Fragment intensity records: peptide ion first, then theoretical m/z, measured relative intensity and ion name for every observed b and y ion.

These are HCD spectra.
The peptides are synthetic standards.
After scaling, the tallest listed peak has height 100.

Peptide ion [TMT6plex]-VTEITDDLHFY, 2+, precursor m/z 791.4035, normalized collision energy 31
329.15 ... 6.00% <y2>
329.24 ... 6.00% <b1>
430.29 ... 3.00% <b2>
466.21 ... 17.00% <y3>
559.33 ... 11.00% <b3>
579.29 ... 6.00% <y4>
627.33 ... 56.01% <b9++>
672.41 ... 16.00% <b4>
694.32 ... 2.00% <y5>
700.87 ... 17.00% <b10++>
773.46 ... 5.00% <b5>
888.49 ... 14.00% <b6>
910.39 ... 1.00% <y7>
1003.51 ... 100.00% <b7>
1116.60 ... 96.00% <b8>

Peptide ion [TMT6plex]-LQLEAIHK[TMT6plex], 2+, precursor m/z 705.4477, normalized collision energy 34
343.25 ... 56.01% <b1>
376.28 ... 96.00% <y1>
471.31 ... 47.00% <b2>
513.33 ... 100.00% <y2>
584.40 ... 27.00% <b3>
626.42 ... 26.00% <y3>
697.46 ... 68.02% <y4>
713.44 ... 56.98% <b4>
784.48 ... 66.99% <b5>
826.50 ... 33.01% <y5>
897.56 ... 68.99% <b6>
939.58 ... 34.01% <y6>
1034.62 ... 37.01% <b7>
1067.64 ... 33.01% <y7>

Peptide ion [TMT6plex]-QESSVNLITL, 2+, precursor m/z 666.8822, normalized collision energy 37
132.10 ... 5.00% <y1>
233.15 ... 25.00% <y2>
358.23 ... 5.00% <b1>
487.27 ... 7.00% <b2>
574.30 ... 8.00% <b3>
661.34 ... 34.01% <b4>
760.40 ... 32.01% <b5>
874.45 ... 100.00% <b6>
987.53 ... 36.01% <b7>
1100.61 ... 4.00% <b8>

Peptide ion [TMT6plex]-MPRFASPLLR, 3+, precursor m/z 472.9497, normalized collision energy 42
175.12 ... 100.00% <y1>
249.67 ... 11.00% <y4++>
288.20 ... 12.00% <y2>
307.69 ... 27.00% <b3++>
361.21 ... 68.02% <b1>
381.22 ... 5.00% <b4++>
401.29 ... 14.00% <y3>
416.74 ... 13.00% <b5++>
458.26 ... 2.00% <b2>
460.25 ... 72.02% <b6++>
498.34 ... 46.00% <y4>
508.78 ... 17.00% <b7++>
528.82 ... 21.00% <y9++>
565.32 ... 18.01% <b8++>
585.37 ... 31.01% <y5>
614.36 ... 1.00% <b3>
621.87 ... 7.00% <b9++>
656.41 ... 29.00% <y6>
803.48 ... 32.01% <y7>
919.50 ... 4.00% <b6>
1016.55 ... 1.00% <b7>
1129.64 ... 2.00% <b8>

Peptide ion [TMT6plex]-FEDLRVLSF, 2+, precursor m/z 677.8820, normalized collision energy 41
166.09 ... 10.00% <y1>
253.12 ... 13.00% <y2>
377.24 ... 12.00% <b1>
445.75 ... 23.00% <b5++>
465.27 ... 2.00% <y4>
495.28 ... 3.00% <b6++>
506.28 ... 21.00% <b2>
551.83 ... 4.00% <b7++>
595.34 ... 4.00% <b8++>
621.31 ... 100.00% <b3>
734.46 ... 71.00% <y6>
849.48 ... 7.00% <y7>
978.53 ... 5.00% <y8>

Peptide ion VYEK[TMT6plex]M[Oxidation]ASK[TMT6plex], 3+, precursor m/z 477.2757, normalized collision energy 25
263.14 ... 34.01% <b2>
341.19 ... 13.00% <y4++>
375.22 ... 24.00% <b4++>
376.28 ... 29.00% <y1>
392.18 ... 9.00% <b3>
448.74 ... 16.00% <b5++>
463.31 ... 96.00% <y2>
484.26 ... 12.00% <b6++>
519.82 ... 68.02% <y5++>
534.34 ... 48.00% <y3>
584.34 ... 100.00% <y6++>
665.88 ... 22.00% <y7++>
681.38 ... 26.00% <y4>
749.44 ... 11.00% <b4>